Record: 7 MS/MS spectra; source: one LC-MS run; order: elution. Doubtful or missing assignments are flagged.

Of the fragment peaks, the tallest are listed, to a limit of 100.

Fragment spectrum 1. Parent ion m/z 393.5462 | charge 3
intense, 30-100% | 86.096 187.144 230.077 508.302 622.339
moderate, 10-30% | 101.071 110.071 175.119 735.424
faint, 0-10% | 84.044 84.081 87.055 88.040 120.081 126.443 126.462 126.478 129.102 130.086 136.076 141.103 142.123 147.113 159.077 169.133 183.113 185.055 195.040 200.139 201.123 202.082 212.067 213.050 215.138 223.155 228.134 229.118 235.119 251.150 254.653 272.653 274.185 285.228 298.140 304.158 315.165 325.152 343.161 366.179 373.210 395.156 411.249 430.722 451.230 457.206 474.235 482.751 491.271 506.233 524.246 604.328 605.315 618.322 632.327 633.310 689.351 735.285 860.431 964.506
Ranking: {"TIDNINPHVR": "high, 99%"}
PTMs: none
Annotated peaks:
m/z 86.10: imm L/I
m/z 87.06: imm N
m/z 88.04: imm D
m/z 110.07: imm H
m/z 175.12: y1
m/z 187.14: a2
m/z 200.14: internal NI-CO
m/z 201.12: internal ID-CO
m/z 202.08: internal DN-CO
m/z 215.14: b2
m/z 228.13: internal NI
m/z 229.12: internal ID
m/z 230.08: internal DN
m/z 235.12: internal PH
m/z 254.65: y4++
m/z 274.19: y2
m/z 343.16: internal IDN
m/z 411.25: y3
m/z 457.21: internal DNIN
m/z 474.24: y8-NH3++
m/z 482.75: y8++
m/z 491.27: y4-NH3
m/z 508.30: y4
m/z 605.32: y5-NH3
m/z 622.34: y5
m/z 735.42: y6
m/z 964.51: y8

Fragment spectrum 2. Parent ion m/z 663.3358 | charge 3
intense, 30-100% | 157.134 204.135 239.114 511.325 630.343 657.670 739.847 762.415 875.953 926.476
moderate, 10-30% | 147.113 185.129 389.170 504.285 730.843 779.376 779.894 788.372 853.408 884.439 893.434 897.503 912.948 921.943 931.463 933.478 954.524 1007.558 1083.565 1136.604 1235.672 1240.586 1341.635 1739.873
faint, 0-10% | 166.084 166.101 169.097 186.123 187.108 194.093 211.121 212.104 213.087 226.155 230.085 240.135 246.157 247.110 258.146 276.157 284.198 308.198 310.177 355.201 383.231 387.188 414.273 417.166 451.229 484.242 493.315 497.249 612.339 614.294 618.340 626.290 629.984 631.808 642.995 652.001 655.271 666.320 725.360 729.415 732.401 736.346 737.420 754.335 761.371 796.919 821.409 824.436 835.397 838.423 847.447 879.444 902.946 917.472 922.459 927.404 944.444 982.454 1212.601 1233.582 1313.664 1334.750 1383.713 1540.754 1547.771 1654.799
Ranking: {"AIVM[+15.9949]SSATQEGPAVPKEEK": "high, 99%"}
PTMs: oxidation on M4
Annotated peaks:
m/z 147.11: y1
m/z 157.13: a2
m/z 185.13: b2
m/z 258.15: y2-H2O
m/z 276.16: y2
m/z 284.20: b3
m/z 355.20: internal PKE
m/z 387.19: y3-H2O
m/z 484.24: internal PKEE
m/z 493.32: internal PAVPK
m/z 612.34: y5-H2O
m/z 630.34: y5
m/z 657.67: prec-NH3+++
m/z 729.42: y6
m/z 893.43: y17-H2O++
m/z 897.50: y8
m/z 912.95: b18-NH3++
m/z 954.52: y9
m/z 1083.57: y10
m/z 1341.64: b14-NH3
m/z 1383.71: y13
m/z 1540.75: y15-NH3
m/z 1739.87: y17-CH4SO

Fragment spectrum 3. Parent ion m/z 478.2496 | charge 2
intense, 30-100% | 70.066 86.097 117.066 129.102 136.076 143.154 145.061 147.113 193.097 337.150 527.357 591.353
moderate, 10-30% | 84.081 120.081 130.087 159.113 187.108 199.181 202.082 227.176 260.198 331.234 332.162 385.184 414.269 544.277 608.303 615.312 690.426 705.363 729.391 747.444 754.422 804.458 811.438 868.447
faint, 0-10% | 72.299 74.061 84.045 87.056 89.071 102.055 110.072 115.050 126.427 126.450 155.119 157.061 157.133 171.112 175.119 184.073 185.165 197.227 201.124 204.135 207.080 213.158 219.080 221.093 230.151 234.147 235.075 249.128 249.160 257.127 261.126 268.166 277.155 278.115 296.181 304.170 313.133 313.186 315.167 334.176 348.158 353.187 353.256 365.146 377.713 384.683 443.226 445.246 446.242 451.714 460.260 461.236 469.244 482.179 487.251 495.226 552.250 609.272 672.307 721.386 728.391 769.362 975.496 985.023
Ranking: {"SGGYIM[+15.9949]ALK": "high, 99%"}
PTMs: oxidation on M6
Annotated peaks:
m/z 84.08: imm K-NH3
m/z 86.10: imm L/I
m/z 87.06: internal GG-CO
m/z 115.05: internal GG
m/z 117.07: a2
m/z 129.10: y1-H2O
m/z 130.09: y1-NH3
m/z 136.08: imm Y
m/z 145.06: b2
m/z 147.11: y1
m/z 184.07: b3-H2O
m/z 193.10: internal GY-CO
m/z 202.08: b3
m/z 219.08: internal M[+15.9949]A
m/z 221.09: internal GY
m/z 249.16: internal YI-CO
m/z 260.20: y2
m/z 261.13: internal IM[+15.9949]
m/z 277.16: internal YI
m/z 278.12: internal GGY
m/z 296.18: y5++
m/z 331.23: y3
m/z 332.16: internal IM[+15.9949]A
m/z 334.18: internal GYI
m/z 337.15: a4
m/z 365.15: b4
m/z 377.71: y6++
m/z 414.27: y4-CH4SO
m/z 445.25: internal IM[+15.9949]AL
m/z 460.26: y4-H2O
m/z 469.24: prec-H2O++
m/z 495.23: internal YIM[+15.9949]A
m/z 527.36: y5-CH4SO
m/z 591.35: y5
m/z 747.44: y7-CH4SO
m/z 754.42: y6
m/z 804.46: y8-CH4SO
m/z 811.44: y7

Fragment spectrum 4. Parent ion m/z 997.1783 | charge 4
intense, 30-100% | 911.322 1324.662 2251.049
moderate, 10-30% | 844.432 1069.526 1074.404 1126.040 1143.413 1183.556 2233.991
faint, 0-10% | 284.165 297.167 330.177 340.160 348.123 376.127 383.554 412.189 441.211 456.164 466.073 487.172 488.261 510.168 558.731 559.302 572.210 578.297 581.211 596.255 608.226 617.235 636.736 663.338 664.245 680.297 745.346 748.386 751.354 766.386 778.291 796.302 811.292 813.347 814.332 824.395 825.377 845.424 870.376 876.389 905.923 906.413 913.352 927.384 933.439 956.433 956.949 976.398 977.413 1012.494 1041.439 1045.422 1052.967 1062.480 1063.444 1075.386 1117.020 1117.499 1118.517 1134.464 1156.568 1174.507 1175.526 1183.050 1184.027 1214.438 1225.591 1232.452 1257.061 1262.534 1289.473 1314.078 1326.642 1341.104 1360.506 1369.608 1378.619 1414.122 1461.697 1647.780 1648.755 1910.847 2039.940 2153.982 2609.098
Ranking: {"RAS[+79.9663]DATNDYSAGANM[+15.9949]NPNQTYGEHPASGPAPSTAGFHK": "fairly high, 95%"}
PTMs: phosphorylation on S3 and oxidation on M15
Annotated peaks:
m/z 297.17: b3-H3PO4
m/z 340.16: internal PNQ
m/z 376.13: internal NM[+15.9949]N
m/z 412.19: b4-H3PO4
m/z 441.21: internal PNQT
m/z 456.16: b8++
m/z 488.26: y4
m/z 510.17: b4
m/z 559.30: y5
m/z 572.21: b10-H2O++
m/z 581.21: b5
m/z 596.26: b12-H3PO4++
m/z 608.23: b11-NH3++
m/z 636.74: b12-NH3++
m/z 664.25: b6-H2O
m/z 778.29: b7-H2O
m/z 796.30: b7
m/z 811.29: b15++
m/z 813.35: b8-H3PO4
m/z 824.40: y17++
m/z 844.43: y8
m/z 905.92: y18++
m/z 911.32: b8
m/z 976.40: b9-H3PO4
m/z 1063.44: b10-H3PO4
m/z 1069.53: y11
m/z 1074.40: b9
m/z 1117.02: y22-H2O++
m/z 1117.50: y22-NH3++
m/z 1126.04: y22++
m/z 1134.46: b11-H3PO4
m/z 1143.41: b10-H2O
m/z 1156.57: y12
m/z 1183.05: y23++
m/z 1214.44: b11-H2O
m/z 1232.45: b11
m/z 1262.53: b13-H3PO4
m/z 1289.47: b12
m/z 1324.66: y14
m/z 1360.51: b13
m/z 1461.70: y15
m/z 1647.78: y17
m/z 2039.94: y20
m/z 2153.98: y21
m/z 2233.99: y22-NH3
m/z 2251.05: y22
m/z 2609.10: y25-NH3

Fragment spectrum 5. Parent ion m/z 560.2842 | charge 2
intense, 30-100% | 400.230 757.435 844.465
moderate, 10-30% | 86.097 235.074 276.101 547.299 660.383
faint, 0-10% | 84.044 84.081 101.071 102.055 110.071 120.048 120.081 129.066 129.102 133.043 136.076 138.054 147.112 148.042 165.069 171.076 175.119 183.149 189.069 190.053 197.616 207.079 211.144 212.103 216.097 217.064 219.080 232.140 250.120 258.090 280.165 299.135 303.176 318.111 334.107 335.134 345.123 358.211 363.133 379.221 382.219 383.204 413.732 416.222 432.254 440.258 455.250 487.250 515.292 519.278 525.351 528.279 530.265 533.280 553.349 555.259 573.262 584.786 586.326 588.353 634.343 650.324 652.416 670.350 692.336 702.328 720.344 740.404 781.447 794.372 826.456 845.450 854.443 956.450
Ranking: {"GAM[+15.9949]SPLFPAGR": "high, 99%"}
PTMs: oxidation on M3
Annotated peaks:
m/z 86.10: imm L/I
m/z 101.07: a2
m/z 120.08: imm F
m/z 129.07: b2
m/z 175.12: y1
m/z 183.15: internal PL-CO
m/z 207.08: internal M[+15.9949]S-CO
m/z 211.14: internal PL
m/z 212.10: b3-CH4SO
m/z 217.06: internal M[+15.9949]S-H2O
m/z 219.08: internal AM[+15.9949]
m/z 232.14: y2
m/z 235.07: internal M[+15.9949]S
m/z 258.09: b3-H2O
m/z 276.10: b3
m/z 299.14: b4-CH4SO
m/z 303.18: y3
m/z 345.12: b4-H2O
m/z 358.21: internal PLF
m/z 363.13: b4
m/z 379.22: y7++
m/z 382.22: y4-H2O
m/z 383.20: y4-NH3
m/z 400.23: y4
m/z 413.73: y8-H2O++
m/z 487.25: y9-H2O++
m/z 547.30: y5
m/z 555.26: b6-H2O
m/z 660.38: y6
m/z 702.33: b7-H2O
m/z 720.34: b7
m/z 740.40: y7-NH3
m/z 757.44: y7
m/z 826.46: y8-H2O
m/z 844.47: y8

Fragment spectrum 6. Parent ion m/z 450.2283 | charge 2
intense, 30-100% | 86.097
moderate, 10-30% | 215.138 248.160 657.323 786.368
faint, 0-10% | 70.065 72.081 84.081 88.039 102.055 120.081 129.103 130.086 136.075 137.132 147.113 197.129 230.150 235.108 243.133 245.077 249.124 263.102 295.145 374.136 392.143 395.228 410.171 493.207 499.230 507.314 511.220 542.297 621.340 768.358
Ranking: {"IEDFFTK": "high, 99%"}
PTMs: none
Annotated peaks:
m/z 84.08: imm K-NH3
m/z 86.10: imm L/I
m/z 88.04: imm D
m/z 102.06: imm E
m/z 120.08: imm F
m/z 129.10: y1-H2O
m/z 130.09: y1-NH3
m/z 147.11: y1
m/z 215.14: a2
m/z 230.15: y2-H2O
m/z 235.11: internal DF-CO
m/z 243.13: b2
m/z 245.08: internal ED
m/z 248.16: y2
m/z 249.12: internal FT
m/z 263.10: internal DF
m/z 295.15: internal FF
m/z 374.14: internal EDF-H2O
m/z 392.14: internal EDF
m/z 395.23: y3
m/z 410.17: internal DFF
m/z 511.22: internal DFFT
m/z 542.30: y4
m/z 657.32: y5
m/z 768.36: y6-H2O
m/z 786.37: y6

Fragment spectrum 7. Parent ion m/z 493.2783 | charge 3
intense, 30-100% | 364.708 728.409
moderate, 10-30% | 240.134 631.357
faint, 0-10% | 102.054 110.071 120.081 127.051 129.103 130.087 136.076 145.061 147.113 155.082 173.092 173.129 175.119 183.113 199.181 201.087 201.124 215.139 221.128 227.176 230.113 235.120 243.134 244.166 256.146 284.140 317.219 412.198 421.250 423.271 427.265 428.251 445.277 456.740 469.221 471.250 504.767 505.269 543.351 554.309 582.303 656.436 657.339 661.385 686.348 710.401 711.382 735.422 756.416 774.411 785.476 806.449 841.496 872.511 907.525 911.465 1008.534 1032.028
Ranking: {"LLELPHDVVNTAR via the M+1 peak": "low, 50%"}
Annotated peaks:
m/z 102.05: imm E
m/z 110.07: imm H
m/z 175.12: y1
m/z 199.18: a2
m/z 227.18: b2
m/z 504.77: y9++
m/z 505.27: y9++ M+1
m/z 774.41: y7
m/z 911.47: y8
m/z 1008.53: y9

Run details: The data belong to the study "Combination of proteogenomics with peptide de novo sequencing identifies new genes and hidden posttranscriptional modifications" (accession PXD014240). Sample origin: Sordaria macrospora. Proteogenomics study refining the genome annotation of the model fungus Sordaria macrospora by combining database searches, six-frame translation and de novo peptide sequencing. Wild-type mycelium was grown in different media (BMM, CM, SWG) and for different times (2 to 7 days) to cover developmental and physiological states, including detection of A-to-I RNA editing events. Sample conditions: strain: R19027 (wild type); genotype: wild type; genome: PRJNA391581; material: mycelium; time: 7 days; medium: BMM liquid medium; method: trypsin digestion, pH 8. Digestion of the proteins employed trypsin.